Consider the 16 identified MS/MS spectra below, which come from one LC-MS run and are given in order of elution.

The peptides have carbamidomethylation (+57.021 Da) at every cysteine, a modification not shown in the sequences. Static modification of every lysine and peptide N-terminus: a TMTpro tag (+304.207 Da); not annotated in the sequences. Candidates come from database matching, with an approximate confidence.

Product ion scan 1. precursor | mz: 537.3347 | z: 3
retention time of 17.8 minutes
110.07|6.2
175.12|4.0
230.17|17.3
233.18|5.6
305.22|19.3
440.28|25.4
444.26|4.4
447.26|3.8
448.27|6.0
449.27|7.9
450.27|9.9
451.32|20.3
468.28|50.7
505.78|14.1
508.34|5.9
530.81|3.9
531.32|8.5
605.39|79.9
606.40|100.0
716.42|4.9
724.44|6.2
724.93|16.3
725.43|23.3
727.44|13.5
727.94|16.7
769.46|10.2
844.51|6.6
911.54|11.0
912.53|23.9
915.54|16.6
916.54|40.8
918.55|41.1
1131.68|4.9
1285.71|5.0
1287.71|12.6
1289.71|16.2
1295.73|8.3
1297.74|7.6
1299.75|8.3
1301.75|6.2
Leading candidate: SRPLTNSVK, probability 0.90
Theoretical neutral mass: 1608.9808 Da
Species: Homo sapiens
Stretches of unproven order: S1-S7
Labelled peaks:
- cleaved tag, 305.22
- y1, 451.32
- b7^2+, 530.81
- precursor-H2O^3+, 531.32

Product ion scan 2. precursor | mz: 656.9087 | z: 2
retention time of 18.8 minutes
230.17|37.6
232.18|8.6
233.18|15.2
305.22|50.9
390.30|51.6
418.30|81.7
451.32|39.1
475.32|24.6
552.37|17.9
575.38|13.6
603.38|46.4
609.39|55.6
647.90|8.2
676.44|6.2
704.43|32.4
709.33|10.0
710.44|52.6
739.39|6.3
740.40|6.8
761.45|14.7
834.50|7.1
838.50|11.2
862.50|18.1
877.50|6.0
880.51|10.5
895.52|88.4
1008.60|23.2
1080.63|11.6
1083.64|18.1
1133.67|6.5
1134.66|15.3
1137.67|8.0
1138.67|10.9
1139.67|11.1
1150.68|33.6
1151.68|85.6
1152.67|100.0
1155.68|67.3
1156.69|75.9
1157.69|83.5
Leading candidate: IGQTGTK, probability 0.99
Theoretical neutral mass: 1311.8007 Da
Species: Homo sapiens
Stretches of unproven order: none
Labelled peaks:
- cleaved tag, 305.22
- a1, 390.30
- b1, 418.30
- y1, 451.32
- b2, 475.32
- y2, 552.37
- a3, 575.38
- b3, 603.38
- y3, 609.39
- precursor-H2O^2+, 647.90
- a4, 676.44
- b4, 704.43
- y4, 710.44
- b5, 761.45
- a6, 834.50
- y5, 838.50
- b6, 862.50
- y6-H2O, 877.50
- y6, 895.52

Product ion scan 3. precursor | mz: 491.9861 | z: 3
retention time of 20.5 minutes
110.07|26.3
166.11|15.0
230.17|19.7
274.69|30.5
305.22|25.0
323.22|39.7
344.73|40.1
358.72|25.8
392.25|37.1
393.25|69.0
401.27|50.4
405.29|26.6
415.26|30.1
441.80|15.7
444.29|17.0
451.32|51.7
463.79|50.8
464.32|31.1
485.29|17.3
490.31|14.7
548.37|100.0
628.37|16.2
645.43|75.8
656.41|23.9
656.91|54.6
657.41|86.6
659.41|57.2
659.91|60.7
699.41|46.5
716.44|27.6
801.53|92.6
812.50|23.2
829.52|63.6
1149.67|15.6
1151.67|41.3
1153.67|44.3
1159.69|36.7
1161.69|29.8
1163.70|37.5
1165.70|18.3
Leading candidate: RPSALPPK, probability 0.98
Theoretical neutral mass: 1472.9324 Da
Species: Homo sapiens
Stretches of unproven order: R1-A4
Labelled peaks:
- y2^2+, 274.69
- cleaved tag, 305.22
- y3^2+, 323.22
- b4^2+, 358.72
- b5^2+, 415.26
- y1, 451.32
- b6^2+, 463.79
- y2, 548.37
- b3-NH3, 628.37
- y3, 645.43
- b4-NH3, 699.41
- b4, 716.44
- a5, 801.53
- b5-NH3, 812.50
- b5, 829.52

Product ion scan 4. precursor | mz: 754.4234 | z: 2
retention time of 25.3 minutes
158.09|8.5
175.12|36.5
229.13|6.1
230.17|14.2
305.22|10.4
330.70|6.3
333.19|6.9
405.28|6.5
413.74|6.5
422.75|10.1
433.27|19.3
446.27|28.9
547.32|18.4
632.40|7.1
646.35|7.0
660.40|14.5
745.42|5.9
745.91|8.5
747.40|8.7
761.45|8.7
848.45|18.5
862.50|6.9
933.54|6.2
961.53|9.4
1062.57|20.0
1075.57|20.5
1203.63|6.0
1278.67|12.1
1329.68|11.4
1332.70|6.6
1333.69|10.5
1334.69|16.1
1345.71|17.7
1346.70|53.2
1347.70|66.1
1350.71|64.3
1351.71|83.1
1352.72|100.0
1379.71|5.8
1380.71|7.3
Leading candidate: QNITTAEISAR, probability 0.99
Theoretical neutral mass: 1506.8327 Da
Species: Homo sapiens
Stretches of unproven order: S9-A10
Labelled peaks:
- y1-NH3, 158.09
- y1, 175.12
- y2-NH3, 229.13
- cleaved tag, 305.22
- y3, 333.19
- a1, 405.28
- b1, 433.27
- y4, 446.27
- b2, 547.32
- a3, 632.40
- y6, 646.35
- b3, 660.40
- precursor-H2O^2+, 745.42
- precursor-NH3^2+, 745.91
- y7, 747.40
- b4, 761.45
- y8, 848.45
- b5, 862.50
- b6, 933.54
- y9, 961.53
- b7, 1062.57
- y10, 1075.57

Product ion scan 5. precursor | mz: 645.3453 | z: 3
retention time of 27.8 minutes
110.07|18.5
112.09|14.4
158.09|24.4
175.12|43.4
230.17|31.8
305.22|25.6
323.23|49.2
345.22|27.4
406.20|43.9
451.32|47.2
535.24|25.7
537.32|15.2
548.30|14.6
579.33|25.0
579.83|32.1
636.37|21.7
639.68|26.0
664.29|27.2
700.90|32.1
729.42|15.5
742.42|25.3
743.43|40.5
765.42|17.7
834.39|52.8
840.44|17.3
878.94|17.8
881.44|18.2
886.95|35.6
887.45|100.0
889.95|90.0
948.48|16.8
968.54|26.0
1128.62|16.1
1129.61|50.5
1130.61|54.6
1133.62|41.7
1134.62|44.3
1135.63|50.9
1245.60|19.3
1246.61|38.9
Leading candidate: RVEGPGSLGLEESGSR, probability 0.90
Theoretical neutral mass: 1933.0190 Da
Species: Homo sapiens
Stretches of unproven order: R1-E3, G4-L8, S13-S15
Labelled peaks:
- imm R-NH3, 112.09
- y1-NH3, 158.09
- y1, 175.12
- cleaved tag, 305.22
- b3^2+, 345.22
- y4, 406.20
- y5, 535.24
- b9^2+, 579.33
- b9^2+ M+1, 579.83
- precursor-NH3^3+, 639.68
- y6, 664.29
- b4-NH3, 729.42
- y8, 834.39
- y13, 1245.60

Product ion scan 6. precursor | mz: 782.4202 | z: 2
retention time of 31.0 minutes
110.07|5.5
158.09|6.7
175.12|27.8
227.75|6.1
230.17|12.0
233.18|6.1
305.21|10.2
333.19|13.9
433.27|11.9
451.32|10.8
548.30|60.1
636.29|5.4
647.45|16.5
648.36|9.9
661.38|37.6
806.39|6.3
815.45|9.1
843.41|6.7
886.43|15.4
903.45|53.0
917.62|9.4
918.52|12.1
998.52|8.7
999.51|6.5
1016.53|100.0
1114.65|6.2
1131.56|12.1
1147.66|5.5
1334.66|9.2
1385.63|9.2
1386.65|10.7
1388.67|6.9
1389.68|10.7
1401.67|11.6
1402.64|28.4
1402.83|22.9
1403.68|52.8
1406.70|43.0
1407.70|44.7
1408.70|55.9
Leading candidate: QDLPGLSSESAR, probability 0.99
Theoretical neutral mass: 1562.8225 Da
Species: Homo sapiens
Stretches of unproven order: S7-E9, S10-A11
Labelled peaks:
- y1-NH3, 158.09
- y1, 175.12
- cleaved tag, 305.21
- y3, 333.19
- b1, 433.27
- b2, 548.30
- y6, 636.29
- b3, 661.38
- y8, 806.39
- b5, 815.45
- y9-NH3, 886.43
- y9, 903.45
- y10-H2O, 998.52
- y10-NH3, 999.51
- y10, 1016.53
- y11, 1131.56

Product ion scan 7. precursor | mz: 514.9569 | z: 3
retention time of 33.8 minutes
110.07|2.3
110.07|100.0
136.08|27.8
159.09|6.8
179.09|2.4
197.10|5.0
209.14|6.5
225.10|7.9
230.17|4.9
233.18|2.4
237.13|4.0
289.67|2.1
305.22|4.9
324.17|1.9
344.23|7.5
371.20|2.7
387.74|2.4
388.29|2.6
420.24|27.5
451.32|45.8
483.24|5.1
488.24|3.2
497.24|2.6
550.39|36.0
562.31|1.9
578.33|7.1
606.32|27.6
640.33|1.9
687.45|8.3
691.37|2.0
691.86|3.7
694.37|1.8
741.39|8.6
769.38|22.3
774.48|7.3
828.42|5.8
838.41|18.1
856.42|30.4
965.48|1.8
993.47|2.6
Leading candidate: DWYSHVK, probability 0.99
Theoretical neutral mass: 1541.8488 Da
Species: Homo sapiens
Stretches of unproven order: none
Labelled peaks:
- imm H, 110.07
- imm Y, 136.08
- imm W, 159.09
- internal-SH-CO, 197.10
- internal-HV-CO, 209.14
- internal-SH, 225.10
- internal-HV, 237.13
- cleaved tag, 305.22
- internal-SHV, 324.17
- y3^2+, 344.23
- y4^2+, 387.74
- b1, 420.24
- y1, 451.32
- b5-H2O^2+, 488.24
- b5^2+, 497.24
- y2, 550.39
- y6^2+, 562.31
- a2, 578.33
- b2, 606.32
- y3, 687.45
- a3, 741.39
- b3, 769.38
- y4, 774.48
- a4, 828.42
- b4-H2O, 838.41
- b4, 856.42
- a5, 965.48
- b5, 993.47

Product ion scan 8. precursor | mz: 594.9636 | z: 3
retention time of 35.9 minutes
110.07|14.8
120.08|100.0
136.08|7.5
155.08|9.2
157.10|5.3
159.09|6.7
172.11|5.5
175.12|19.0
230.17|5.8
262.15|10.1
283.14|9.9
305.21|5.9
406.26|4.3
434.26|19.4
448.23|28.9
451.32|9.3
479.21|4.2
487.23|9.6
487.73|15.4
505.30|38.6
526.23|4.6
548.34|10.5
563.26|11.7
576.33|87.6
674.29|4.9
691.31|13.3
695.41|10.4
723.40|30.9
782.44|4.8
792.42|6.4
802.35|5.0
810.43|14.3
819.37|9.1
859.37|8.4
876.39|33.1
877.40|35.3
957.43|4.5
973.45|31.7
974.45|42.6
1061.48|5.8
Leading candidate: EAAFSPGQQDWSR, probability 0.99
Theoretical neutral mass: 1781.8658 Da
Species: Homo sapiens
Stretches of unproven order: none
Labelled peaks:
- imm F, 120.08
- internal-PG, 155.08
- imm W, 159.09
- y1, 175.12
- y2, 262.15
- internal-PGQ, 283.14
- cleaved tag, 305.21
- a1, 406.26
- b1, 434.26
- y3, 448.23
- y8^2+, 487.23
- b2, 505.30
- internal-PGQQD, 526.23
- a3, 548.34
- y4, 563.26
- b3, 576.33
- y5-NH3, 674.29
- y5, 691.31
- a4, 695.41
- b4, 723.40
- a5, 782.44
- b5-H2O, 792.42
- y6-NH3, 802.35
- b5, 810.43
- y6, 819.37
- y7-NH3, 859.37
- y7, 876.39
- y7 M+1, 877.40
- y8, 973.45

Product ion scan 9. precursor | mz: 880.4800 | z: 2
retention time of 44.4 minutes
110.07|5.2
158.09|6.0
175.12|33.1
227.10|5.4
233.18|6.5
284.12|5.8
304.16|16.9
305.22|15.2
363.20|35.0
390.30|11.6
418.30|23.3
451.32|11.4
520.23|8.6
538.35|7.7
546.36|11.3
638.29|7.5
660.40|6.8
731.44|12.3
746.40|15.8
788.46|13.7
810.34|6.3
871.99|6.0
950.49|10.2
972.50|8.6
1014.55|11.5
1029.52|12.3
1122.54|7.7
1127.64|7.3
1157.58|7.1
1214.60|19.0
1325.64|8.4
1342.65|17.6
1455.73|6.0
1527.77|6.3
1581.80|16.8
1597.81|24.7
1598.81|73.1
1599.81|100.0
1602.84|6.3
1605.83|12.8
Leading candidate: LQGGAGPELISEER, probability 0.99
Theoretical neutral mass: 1758.9437 Da
Species: Homo sapiens
Stretches of unproven order: P7-E8, S11-E12
Labelled peaks:
- y1-NH3, 158.09
- y1, 175.12
- internal-PE, 227.10
- internal-GPE, 284.12
- y2, 304.16
- cleaved tag, 305.22
- a1, 390.30
- b1, 418.30
- y4, 520.23
- b2, 546.36
- b4, 660.40
- b5, 731.44
- y6, 746.40
- b6, 788.46
- y8, 972.50
- b8, 1014.55
- y9, 1029.52
- b9, 1127.64
- y11, 1157.58
- y12, 1214.60
- y13-NH3, 1325.64
- y13, 1342.65

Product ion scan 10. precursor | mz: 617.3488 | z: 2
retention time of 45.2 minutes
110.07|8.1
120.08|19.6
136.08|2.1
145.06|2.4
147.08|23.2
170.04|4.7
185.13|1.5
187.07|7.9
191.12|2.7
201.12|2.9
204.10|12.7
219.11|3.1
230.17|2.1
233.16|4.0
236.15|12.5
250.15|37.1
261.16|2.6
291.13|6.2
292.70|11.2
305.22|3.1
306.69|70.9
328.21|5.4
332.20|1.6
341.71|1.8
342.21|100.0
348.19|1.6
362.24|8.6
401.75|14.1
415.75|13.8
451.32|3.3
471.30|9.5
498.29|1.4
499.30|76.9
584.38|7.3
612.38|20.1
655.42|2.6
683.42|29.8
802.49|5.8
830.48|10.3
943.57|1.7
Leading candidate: GHLAFLSGQ, probability 0.99
Theoretical neutral mass: 1232.6838 Da
Species: Homo sapiens
Stretches of unproven order: none
Labelled peaks:
- imm H, 110.07
- imm F, 120.08
- internal-SG, 145.06
- y1, 147.08
- internal-LA, 185.13
- y2-NH3, 187.07
- internal-AF-CO, 191.12
- internal-LS, 201.12
- y2, 204.10
- internal-AF, 219.11
- internal-FL-CO, 233.16
- internal-FL, 261.16
- y3, 291.13
- cleaved tag, 305.22
- internal-LAF, 332.20
- b4^2+, 342.21
- internal-FLS, 348.19
- b1, 362.24
- b5^2+, 415.75
- a2, 471.30
- b2, 499.30
- a3, 584.38
- b3, 612.38
- a4, 655.42
- b4, 683.42
- a5, 802.49
- b5, 830.48
- b6, 943.57

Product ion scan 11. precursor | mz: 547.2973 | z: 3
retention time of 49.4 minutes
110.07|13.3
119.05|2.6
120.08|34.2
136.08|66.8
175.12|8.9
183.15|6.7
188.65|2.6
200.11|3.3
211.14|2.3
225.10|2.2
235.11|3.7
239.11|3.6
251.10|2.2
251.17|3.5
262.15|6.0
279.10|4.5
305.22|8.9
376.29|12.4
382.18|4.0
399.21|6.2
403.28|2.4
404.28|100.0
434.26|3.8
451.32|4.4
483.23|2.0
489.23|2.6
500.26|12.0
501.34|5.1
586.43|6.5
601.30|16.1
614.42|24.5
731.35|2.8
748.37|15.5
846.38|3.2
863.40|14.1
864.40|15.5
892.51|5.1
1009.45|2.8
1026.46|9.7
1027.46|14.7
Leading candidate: VPIYDFTTHSR, probability 0.99
Theoretical neutral mass: 1638.8690 Da
Species: Homo sapiens
Stretches of unproven order: none
Labelled peaks:
- imm H, 110.07
- imm F, 120.08
- imm Y, 136.08
- y1, 175.12
- internal-PI-CO, 183.15
- y3^2+, 200.11
- internal-PI, 211.14
- internal-HS, 225.10
- internal-TH, 239.11
- internal-YD-CO, 251.10
- y2, 262.15
- internal-YD, 279.10
- cleaved tag, 305.22
- a1, 376.29
- y3-NH3, 382.18
- y3, 399.21
- b1, 404.28
- y4-NH3, 483.23
- internal-PIYD, 489.23
- y4, 500.26
- b2, 501.34
- a3, 586.43
- y5, 601.30
- b3, 614.42
- y6, 748.37
- y7-NH3, 846.38
- y7, 863.40
- y7 M+1, 864.40
- b5, 892.51
- y8, 1026.46

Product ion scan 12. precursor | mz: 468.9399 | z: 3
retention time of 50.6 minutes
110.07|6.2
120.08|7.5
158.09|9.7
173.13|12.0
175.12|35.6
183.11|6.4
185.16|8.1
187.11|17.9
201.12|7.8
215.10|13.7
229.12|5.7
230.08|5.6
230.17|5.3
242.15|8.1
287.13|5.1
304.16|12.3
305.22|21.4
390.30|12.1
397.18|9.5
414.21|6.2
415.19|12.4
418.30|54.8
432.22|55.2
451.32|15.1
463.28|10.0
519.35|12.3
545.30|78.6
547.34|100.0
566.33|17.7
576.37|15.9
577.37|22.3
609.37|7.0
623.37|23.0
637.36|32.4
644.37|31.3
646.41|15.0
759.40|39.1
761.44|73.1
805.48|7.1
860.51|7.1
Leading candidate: LEVDVIQER, probability 0.99
Theoretical neutral mass: 1403.7945 Da
Species: Homo sapiens
Stretches of unproven order: none
Labelled peaks:
- y1-NH3, 158.09
- y1, 175.12
- internal-VD-CO, 187.11
- internal-EV-CO, 201.12
- internal-VD, 215.10
- internal-EV, 229.12
- internal-IQ, 242.15
- y2-NH3, 287.13
- y2, 304.16
- cleaved tag, 305.22
- a1, 390.30
- y3-H2O, 414.21
- y3-NH3, 415.19
- b1, 418.30
- y3, 432.22
- a2, 519.35
- y4, 545.30
- b2, 547.34
- y5, 644.37
- b3, 646.41
- y6, 759.40
- b4, 761.44
- b5, 860.51

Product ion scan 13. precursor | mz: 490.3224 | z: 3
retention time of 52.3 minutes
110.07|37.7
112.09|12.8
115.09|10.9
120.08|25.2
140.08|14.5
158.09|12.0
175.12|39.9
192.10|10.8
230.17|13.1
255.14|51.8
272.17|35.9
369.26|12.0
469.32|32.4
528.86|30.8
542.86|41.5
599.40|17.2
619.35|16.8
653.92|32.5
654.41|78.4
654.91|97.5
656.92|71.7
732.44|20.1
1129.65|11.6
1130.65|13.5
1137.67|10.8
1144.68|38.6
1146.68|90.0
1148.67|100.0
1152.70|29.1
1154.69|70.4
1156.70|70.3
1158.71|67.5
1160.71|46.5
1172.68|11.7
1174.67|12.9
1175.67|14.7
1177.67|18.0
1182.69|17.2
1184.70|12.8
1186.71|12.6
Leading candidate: KLSFLPR, probability 0.99
Theoretical neutral mass: 1467.9423 Da
Species: Homo sapiens
Stretches of unproven order: none
Labelled peaks:
- imm R-NH3, 112.09
- imm F, 120.08
- y1-NH3, 158.09
- y1, 175.12
- y2-NH3, 255.14
- y2, 272.17
- b1^2+, 369.26
- b3^2+, 469.32
- b4^2+, 542.86
- b5^2+, 599.40
- y5, 619.35
- y6, 732.44

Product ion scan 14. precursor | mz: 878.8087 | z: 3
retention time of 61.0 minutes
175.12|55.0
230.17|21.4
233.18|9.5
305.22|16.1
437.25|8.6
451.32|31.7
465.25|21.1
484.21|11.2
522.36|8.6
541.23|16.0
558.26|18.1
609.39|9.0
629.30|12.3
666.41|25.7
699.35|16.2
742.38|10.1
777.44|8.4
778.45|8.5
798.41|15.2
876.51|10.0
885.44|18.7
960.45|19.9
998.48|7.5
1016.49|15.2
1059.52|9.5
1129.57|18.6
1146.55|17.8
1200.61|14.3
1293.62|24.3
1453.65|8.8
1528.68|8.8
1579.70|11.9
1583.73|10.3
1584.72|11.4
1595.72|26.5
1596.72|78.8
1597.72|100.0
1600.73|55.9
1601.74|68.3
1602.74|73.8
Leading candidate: ALSNSVSNMGLSESSSLGSAK, probability 0.90
Theoretical neutral mass: 2633.3827 Da
Species: Homo sapiens
Stretches of unproven order: A1-S5, S7-L17
Labelled peaks:
- cleaved tag, 305.22
- y1, 451.32
- y2, 522.36
- y3, 609.39
- y4, 666.41
- b5, 777.44
- b6, 876.51

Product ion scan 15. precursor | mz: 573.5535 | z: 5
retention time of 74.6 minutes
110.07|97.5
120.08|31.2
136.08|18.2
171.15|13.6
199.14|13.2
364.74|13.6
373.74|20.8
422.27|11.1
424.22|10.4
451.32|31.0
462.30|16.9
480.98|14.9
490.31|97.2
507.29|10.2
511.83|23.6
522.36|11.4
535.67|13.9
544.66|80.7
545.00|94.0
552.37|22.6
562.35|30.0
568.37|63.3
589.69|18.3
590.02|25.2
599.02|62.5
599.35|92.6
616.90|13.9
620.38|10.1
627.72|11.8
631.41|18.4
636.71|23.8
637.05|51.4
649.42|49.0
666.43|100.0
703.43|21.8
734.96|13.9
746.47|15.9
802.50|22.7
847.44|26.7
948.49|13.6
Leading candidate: KADVIPVHYYLIPPPTK, probability 0.99
Theoretical neutral mass: 2862.7193 Da
Species: Homo sapiens
Stretches of unproven order: K1-D3
Labelled peaks:
- imm H, 110.07
- imm Y, 136.08
- y4-H2O^2+, 364.74
- y4^2+, 373.74
- y5^2+, 422.27
- y1, 451.32
- b3^2+, 462.30
- b8^3+, 490.31
- b4^2+, 511.83
- b9^3+, 544.66
- b9^3+ M+1, 545.00
- y2, 552.37
- b5^2+, 568.37
- b10^3+, 599.02
- b10^3+ M+1, 599.35
- b6^2+, 616.90
- y3-H2O, 631.41
- b11^3+, 636.71
- b11^3+ M+1, 637.05
- y3, 649.42
- b7^2+, 666.43
- b8^2+, 734.96
- y4, 746.47

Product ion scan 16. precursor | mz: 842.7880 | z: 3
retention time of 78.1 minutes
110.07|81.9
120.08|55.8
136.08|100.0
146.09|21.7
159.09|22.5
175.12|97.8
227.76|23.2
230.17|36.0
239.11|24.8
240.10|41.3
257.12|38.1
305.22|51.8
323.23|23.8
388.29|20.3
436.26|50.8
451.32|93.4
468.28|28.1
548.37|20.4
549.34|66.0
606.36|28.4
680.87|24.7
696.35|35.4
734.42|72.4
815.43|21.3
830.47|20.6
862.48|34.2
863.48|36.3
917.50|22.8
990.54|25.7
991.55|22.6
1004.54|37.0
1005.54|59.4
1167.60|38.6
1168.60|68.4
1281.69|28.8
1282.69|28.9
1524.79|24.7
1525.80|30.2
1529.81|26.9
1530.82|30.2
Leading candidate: MLGQQQQQLYSSAALLTGER, probability 0.90
Theoretical neutral mass: 2525.3233 Da
Species: Homo sapiens
Stretches of unproven order: Q7-L9, A13-E19
Labelled peaks:
- imm Y, 136.08
- y1, 175.12
- cleaved tag, 305.22
- b1, 436.26
- b2, 549.34
- b3, 606.36
- b4, 734.42
- y8, 830.47
- b5, 862.48
- b5 M+1, 863.48
- y9, 917.50
- b6, 990.54
- y10, 1004.54
- y11, 1167.60

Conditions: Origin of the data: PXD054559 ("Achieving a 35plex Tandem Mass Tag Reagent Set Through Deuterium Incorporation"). The sample derives from Homo sapiens. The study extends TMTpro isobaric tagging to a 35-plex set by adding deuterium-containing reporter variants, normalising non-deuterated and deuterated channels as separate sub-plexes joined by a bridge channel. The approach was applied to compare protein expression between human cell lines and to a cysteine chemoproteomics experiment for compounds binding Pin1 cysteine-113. Sample details: material: cells. Proteins were subjected to digestion with trypsin. The fragmentation method was HCD.